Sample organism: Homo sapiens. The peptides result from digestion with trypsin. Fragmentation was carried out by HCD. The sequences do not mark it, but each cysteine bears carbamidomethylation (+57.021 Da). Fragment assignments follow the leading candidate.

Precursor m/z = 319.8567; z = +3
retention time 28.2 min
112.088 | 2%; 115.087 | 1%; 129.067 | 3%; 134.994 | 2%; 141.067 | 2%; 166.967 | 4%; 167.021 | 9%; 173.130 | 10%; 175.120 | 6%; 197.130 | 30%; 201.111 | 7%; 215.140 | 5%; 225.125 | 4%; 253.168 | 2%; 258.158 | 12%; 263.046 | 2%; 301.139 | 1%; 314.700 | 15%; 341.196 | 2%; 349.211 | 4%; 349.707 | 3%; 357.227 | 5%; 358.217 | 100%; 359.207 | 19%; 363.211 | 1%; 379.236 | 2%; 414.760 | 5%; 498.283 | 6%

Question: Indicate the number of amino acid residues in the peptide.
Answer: 8 residues in total.

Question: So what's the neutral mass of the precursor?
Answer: Using (m/z − 1.00728) × 3, the mass is 956.548 Da.

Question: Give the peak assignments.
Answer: imm R-NH3 112.088, y1 175.120, a2 215.140, b2-H2O 225.125, y4++ 258.158, y5++ 314.700, y3-H2O 341.196, y6-H2O++ 349.211, y6-NH3++ 349.707, internal SLR 357.227, y6++ 358.217, y3 359.207, y7++ 414.760, y4-NH3 498.283

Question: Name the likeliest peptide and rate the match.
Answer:
1. ELSLRPSR 0.99

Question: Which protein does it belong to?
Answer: EP300-interacting inhibitor of differentiation 1 (EID1, Q9Y6B2), residues 39 to 46.

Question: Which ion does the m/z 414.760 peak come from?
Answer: That's y7++ at m/z 414.760, in other words the last 7 residues (LSLRPSR), charge 2+.

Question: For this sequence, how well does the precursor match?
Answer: We calculate m/z 319.8541, so the error is +8.3 ppm.